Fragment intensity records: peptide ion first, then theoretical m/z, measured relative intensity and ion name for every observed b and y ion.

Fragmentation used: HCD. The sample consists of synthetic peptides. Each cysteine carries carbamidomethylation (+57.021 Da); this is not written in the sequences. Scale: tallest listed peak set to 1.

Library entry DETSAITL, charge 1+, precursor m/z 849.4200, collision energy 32
233.150|0.415 "y2+"
245.077|1.000 "b2+"
346.124|0.854 "b3+"
346.234|0.073 "y3+"
433.157|0.195 "b4+"
504.194|0.805 "b5+"
617.278|0.171 "b6+"
718.325|0.098 "b7+"

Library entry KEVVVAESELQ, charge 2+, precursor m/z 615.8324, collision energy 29
147.076|1.000 "y1+"
258.145|0.050 "b2+"
260.160|0.480 "y2+"
357.213|0.110 "b3+"
378.219|0.020 "b7++"
389.203|0.010 "y3+"
421.735|0.020 "b8++"
456.282|0.140 "b4+"
476.235|0.060 "y4+"
486.256|0.030 "b9++"
555.350|0.270 "b5+"
605.278|0.030 "y5+"
626.387|0.130 "b6+"
676.315|0.080 "y6+"
755.430|0.210 "b7+"
775.383|0.030 "y7+"
842.462|0.080 "b8+"
971.504|0.510 "b9+"
1084.589|0.310 "b10+"

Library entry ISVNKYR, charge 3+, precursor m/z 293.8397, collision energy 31
175.119|0.260 "y1+"
290.664|0.120 "y4++"
338.182|0.260 "y2+"
340.198|0.040 "y5++"
383.714|0.060 "y6++"
466.277|0.230 "y3+"
580.320|1.000 "y4+"
679.389|0.040 "y5+"

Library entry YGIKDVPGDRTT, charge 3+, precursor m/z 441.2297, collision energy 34
120.066|0.030 "y1+"
221.092|0.100 "b2+"
221.113|0.020 "y2+"
275.135|0.030 "y5++"
289.153|0.050 "b5++"
323.661|0.700 "y6++"
334.176|0.030 "b3+"
377.214|0.180 "y3+"
462.271|0.040 "b4+"
492.241|0.120 "y4+"
494.757|0.050 "y9++"
549.263|1.000 "y5+"
577.298|0.210 "b5+"
579.809|0.020 "y11++"
646.315|0.710 "y6+"
676.366|0.120 "b6+"
745.384|0.060 "y7+"
860.411|0.060 "y8+"
988.506|0.010 "y9+"

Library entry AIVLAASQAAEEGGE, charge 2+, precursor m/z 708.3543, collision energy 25
148.060|1.000 "y1+"
185.128|0.440 "b2+"
205.082|0.510 "y2+"
262.103|0.600 "y3+"
284.197|0.590 "b3+"
391.146|0.330 "y4+"
397.281|0.300 "b4+"
468.318|0.340 "b5+"
520.189|0.170 "y5+"
539.355|0.340 "b6+"
591.226|0.200 "y6+"
626.387|0.100 "b7+"
825.483|0.380 "b9+"
877.353|0.230 "y9+"
896.520|0.210 "b10+"
948.391|0.130 "y10+"
1025.563|0.100 "b11+"
1154.605|0.100 "b12+"

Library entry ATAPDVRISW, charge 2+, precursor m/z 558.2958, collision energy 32
173.092|0.100 "b2+"
205.097|0.080 "y1+"
292.129|0.060 "y2+"
436.735|1.000 "y7++"
472.253|0.090 "y8++"
561.314|0.070 "y4+"
660.383|0.530 "y5+"
711.378|0.020 "b7+"
775.410|0.320 "y6+"
872.462|0.690 "y7+"
911.495|0.020 "b9+"
943.500|0.180 "y8+"

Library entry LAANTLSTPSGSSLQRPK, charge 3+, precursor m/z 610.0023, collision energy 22
185.128|0.432 "b2+"
256.166|0.136 "b3+"
370.208|0.068 "b4+"
471.256|0.068 "b5+"
528.793|0.091 "y10++"
579.317|0.091 "y11++"
584.340|0.045 "b6+"
622.833|0.591 "y12++"
679.375|0.500 "y13++"
729.899|0.364 "y14++"
786.921|0.432 "y15++"
822.439|1.000 "y16++"
857.958|0.227 "y17++"

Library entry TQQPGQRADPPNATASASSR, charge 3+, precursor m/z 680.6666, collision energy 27
230.114|0.360 "b2+"
349.183|0.010 "y3+"
358.172|0.190 "b3+"
420.220|0.020 "y4+"
481.239|0.040 "y10++"
491.739|0.070 "b9++"
507.252|0.060 "y5+"
529.765|0.500 "y11++"
540.265|0.030 "b10++"
578.289|0.080 "y6+"
587.278|0.010 "y12++"
588.791|0.020 "b11++"
645.813|0.010 "b12++"
679.337|0.080 "y7+"
681.331|0.180 "b13++"
700.847|0.020 "y14++"
731.855|0.010 "b14++"
750.374|0.050 "y8+"
793.388|0.030 "y16++"
841.914|1.000 "y17++"
864.417|0.050 "y9+"
867.443|0.010 "b8+"
905.943|0.390 "y18++"
961.470|0.080 "y10+"
982.470|0.230 "b9+"
1058.522|0.240 "y11+"
1079.523|0.010 "b10+"

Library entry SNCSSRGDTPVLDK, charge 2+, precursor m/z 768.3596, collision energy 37
147.113|0.700 "y1+"
202.082|0.040 "b2+"
262.140|1.000 "y2+"
362.113|0.040 "b3+"
375.224|0.500 "y3+"
531.717|0.080 "b10++"
571.345|0.170 "y5+"
692.278|0.060 "b6+"
864.326|0.700 "b8+"
965.374|0.640 "b9+"
1161.495|0.570 "b11+"
1274.579|0.270 "b12+"
1389.606|0.190 "b13+"

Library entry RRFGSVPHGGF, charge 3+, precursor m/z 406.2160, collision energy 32
157.108|0.020 "b2++"
166.086|0.280 "y1+"
223.108|0.100 "y2+"
280.129|0.020 "y3+"
302.669|0.090 "b5++"
352.204|0.610 "b6++"
400.730|1.000 "b7++"
417.188|0.040 "y4+"
469.259|0.170 "b8++"
497.770|0.030 "b9++"
514.241|0.040 "y5+"
526.281|0.040 "b10++"
703.400|0.070 "b6+"
800.453|0.020 "b7+"

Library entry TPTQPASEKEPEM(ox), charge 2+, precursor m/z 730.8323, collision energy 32
166.053|0.120 "y1+"
199.108|0.270 "b2+"
295.096|0.060 "y2+"
300.155|0.100 "b3+"
392.149|0.530 "y3+"
428.214|0.470 "b4+"
517.229|0.180 "y9++"
521.191|0.050 "y4+"
535.262|0.020 "b10++"
581.258|0.020 "y10++"
583.788|0.020 "b11++"
596.304|0.040 "b6+"
648.309|0.060 "b12++"
649.286|0.080 "y5+"
680.308|0.110 "y12++"
683.336|0.010 "b7+"
778.329|0.040 "y6+"
865.361|0.110 "y7+"
936.398|0.080 "y8+"
940.473|0.040 "b9+"
1033.451|1.000 "y9+"
1069.516|0.150 "b10+"
1161.509|0.030 "y10+"
1262.557|0.070 "y11+"
1295.611|0.020 "b12+"

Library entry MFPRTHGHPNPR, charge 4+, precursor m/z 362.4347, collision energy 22
242.137|0.160 "y4++"
272.172|0.050 "y2+"
279.116|0.030 "b2+"
310.667|0.010 "y5++"
339.178|0.010 "y6++"
386.215|0.030 "y3+"
390.208|1.000 "y10+++"
439.230|0.560 "y11+++"
482.732|0.020 "b8++"
483.267|0.180 "y4+"
584.808|0.010 "y10++"

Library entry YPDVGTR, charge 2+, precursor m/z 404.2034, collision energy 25
175.119|0.010 "y1+"
261.123|0.050 "b2+"
322.672|1.000 "y6++"
333.188|0.100 "y3+"
376.150|0.030 "b3+"
432.257|0.160 "y4+"
547.283|0.340 "y5+"
644.336|0.350 "y6+"

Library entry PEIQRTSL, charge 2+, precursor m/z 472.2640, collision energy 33
132.102|0.050 "y1+"
219.134|0.040 "y2+"
227.103|0.490 "b2+"
312.677|0.030 "b5++"
340.187|0.040 "b3+"
363.201|0.040 "b6++"
406.717|0.050 "b7++"
468.245|0.010 "b4+"
476.283|0.100 "y4+"
604.341|0.440 "y5+"
624.346|0.020 "b5+"
717.425|1.000 "y6+"
725.394|0.010 "b6+"
812.426|0.020 "b7+"
846.468|0.930 "y7+"